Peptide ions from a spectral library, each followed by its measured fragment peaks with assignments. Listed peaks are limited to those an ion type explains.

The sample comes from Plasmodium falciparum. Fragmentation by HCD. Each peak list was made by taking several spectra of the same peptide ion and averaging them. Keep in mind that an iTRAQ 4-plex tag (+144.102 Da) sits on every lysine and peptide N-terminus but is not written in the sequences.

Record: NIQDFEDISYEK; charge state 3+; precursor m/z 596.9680
[102.055,0.18] imm E
[136.076,0.42] imm Y
[145.109,0.22] whole tag
[183.114,0.05] int. IS-H2O
[201.124,0.18] int. IS
[217.083,0.05] int. ED-CO
[223.109,0.21] int. SY-CO
[227.068,0.09] int. ED-H2O
[229.120,0.05] int. DI
[235.109,0.08] int. DF-CO
[244.094,0.04] int. QD
[245.078,0.07] int. ED
[251.104,0.04] int. SY
[259.153,0.26] b1
[263.104,0.04] int. DF
[277.120,0.04] int. FE
[291.216,1.00] y1
[344.244,0.06] a2
[372.238,0.22] b2
[392.147,0.04] int. DFE
[402.249,0.23] y2-H2O
[420.260,0.45] y2
[472.303,0.04] a3
[500.298,0.21] b3
[501.310,0.07] b3 M+1
[583.325,0.26] y3
[615.326,0.55] b4
[670.357,0.45] y4
[734.397,0.05] a5
[762.399,0.11] b5
[783.445,0.06] y5
[891.438,0.06] b6
[1006.466,0.21] b7
How sure: secure, 99%